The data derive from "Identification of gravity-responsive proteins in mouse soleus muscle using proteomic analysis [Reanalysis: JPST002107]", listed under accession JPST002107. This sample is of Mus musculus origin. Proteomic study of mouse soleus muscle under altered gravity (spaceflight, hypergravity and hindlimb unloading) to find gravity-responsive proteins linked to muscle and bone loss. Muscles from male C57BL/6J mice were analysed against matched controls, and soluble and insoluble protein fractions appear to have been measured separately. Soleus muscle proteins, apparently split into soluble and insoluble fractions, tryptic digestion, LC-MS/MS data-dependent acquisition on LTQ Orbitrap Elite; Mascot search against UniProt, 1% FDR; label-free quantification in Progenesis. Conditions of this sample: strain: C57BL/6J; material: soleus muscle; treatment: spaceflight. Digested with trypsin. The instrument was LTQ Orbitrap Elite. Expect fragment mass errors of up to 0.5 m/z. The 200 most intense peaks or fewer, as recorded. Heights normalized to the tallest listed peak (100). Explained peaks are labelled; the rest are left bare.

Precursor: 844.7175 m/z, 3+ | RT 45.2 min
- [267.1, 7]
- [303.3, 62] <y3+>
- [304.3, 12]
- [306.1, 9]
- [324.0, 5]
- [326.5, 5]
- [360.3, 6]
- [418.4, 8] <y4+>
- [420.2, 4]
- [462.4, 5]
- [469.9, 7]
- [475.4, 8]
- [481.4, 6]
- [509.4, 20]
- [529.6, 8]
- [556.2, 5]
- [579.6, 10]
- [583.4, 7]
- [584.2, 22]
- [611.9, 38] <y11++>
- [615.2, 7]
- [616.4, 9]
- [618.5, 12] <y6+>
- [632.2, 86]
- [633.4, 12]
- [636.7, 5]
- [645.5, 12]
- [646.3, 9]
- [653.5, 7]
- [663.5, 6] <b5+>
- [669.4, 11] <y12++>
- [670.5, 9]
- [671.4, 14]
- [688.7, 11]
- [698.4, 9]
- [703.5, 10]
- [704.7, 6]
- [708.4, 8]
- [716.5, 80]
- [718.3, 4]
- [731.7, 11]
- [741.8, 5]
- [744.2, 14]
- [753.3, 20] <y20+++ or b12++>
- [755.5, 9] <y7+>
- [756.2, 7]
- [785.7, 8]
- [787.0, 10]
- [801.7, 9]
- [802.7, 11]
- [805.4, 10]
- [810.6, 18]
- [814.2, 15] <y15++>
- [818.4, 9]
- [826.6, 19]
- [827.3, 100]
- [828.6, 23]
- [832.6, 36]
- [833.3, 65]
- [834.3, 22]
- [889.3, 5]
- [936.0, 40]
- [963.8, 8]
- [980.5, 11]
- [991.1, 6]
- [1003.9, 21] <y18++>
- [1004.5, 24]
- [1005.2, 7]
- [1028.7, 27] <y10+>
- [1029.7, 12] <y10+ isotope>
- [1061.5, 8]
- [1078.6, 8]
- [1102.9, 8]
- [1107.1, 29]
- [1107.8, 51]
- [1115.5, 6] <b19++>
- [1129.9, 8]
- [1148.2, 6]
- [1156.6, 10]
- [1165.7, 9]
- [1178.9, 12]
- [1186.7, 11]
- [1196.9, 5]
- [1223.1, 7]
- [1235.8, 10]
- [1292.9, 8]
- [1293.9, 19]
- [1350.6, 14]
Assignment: QFHLHWGSSDDH[Carbamidomethyl]GSEHTVDGVK - 0.20; or QFHLHWGSSDD[Carbamidomethyl]HGSEHTVDGVK - 0.15; or QFHLH[Carbamidomethyl]WGSSDDHGSEHTVDGVK - 0.10; or QFHLHWGSSDDHGSE[Carbamidomethyl]HTVDGVK - 0.05
Too few site-determining ions to place the modification firmly.